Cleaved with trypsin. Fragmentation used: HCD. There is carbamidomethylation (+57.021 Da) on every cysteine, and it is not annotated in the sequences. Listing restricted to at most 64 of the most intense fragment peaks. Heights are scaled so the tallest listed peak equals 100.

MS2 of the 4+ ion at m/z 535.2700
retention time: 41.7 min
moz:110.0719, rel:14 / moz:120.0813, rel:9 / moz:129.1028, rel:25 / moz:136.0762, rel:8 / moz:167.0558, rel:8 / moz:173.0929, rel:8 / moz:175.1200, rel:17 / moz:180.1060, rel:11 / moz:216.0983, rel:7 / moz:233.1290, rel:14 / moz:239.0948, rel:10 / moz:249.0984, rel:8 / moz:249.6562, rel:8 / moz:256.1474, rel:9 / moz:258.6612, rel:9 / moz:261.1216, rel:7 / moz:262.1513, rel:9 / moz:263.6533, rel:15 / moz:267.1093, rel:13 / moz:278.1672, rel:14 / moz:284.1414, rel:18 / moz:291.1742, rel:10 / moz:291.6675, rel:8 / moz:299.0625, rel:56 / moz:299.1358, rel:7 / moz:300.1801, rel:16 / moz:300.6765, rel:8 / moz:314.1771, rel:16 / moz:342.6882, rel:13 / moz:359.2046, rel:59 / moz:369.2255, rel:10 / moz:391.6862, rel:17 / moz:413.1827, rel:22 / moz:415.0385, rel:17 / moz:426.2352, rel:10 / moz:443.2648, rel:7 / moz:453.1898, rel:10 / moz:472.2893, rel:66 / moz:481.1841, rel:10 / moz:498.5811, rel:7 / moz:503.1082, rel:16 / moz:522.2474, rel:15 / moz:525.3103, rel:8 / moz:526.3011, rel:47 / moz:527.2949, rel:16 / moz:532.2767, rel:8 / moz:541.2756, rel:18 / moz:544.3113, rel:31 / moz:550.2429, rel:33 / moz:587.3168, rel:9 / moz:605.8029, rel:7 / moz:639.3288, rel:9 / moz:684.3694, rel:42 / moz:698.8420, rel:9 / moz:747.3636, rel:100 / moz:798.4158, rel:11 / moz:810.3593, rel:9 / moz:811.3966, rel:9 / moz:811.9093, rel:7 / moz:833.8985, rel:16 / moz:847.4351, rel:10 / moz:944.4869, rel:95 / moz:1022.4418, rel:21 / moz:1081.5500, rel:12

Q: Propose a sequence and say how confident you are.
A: KVTNTTPWEHPYPDLPSR (90%)

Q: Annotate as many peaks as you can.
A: 175.1200 y1, 262.1513 y2, 359.2046 y3, 180.1060 y3^2, 472.2893 y4, 587.3168 y5, 684.3694 y6, 342.6882 y6^2, 847.4351 y7, 944.4869 y8, 1081.5500 y9, 541.2756 y9^2, 605.8029 y10^2, 698.8420 y11^2, 747.3636 y12^2, 498.5811 y12^3, 443.2648 b4, 544.3113 b5, 833.8985 b14^2, 532.2767 y9-H2O^2, 426.2352 b4-NH3, 526.3011 b5-H2O, 263.6533 b5-H2O^2, 314.1771 b6-H2O^2, 216.0983 TN internal, 249.0984 EH-H2O internal, 256.1474 PW-CO internal, 267.1093 EH internal, 284.1414 PW internal, 413.1827 PWE internal, 453.1898 WEH internal, 550.2429 PWEH internal, 810.3593 PWEHPY internal, 110.0719 immonium H, 136.0762 immonium Y

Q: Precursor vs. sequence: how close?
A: Expected m/z 535.2721; deviation -3.9 ppm.

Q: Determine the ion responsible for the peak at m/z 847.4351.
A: Identity of m/z 847.4351: y7 - the last 7 residues (YPDLPSR), charge 1+.

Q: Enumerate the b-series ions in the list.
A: b4, b5 and b14.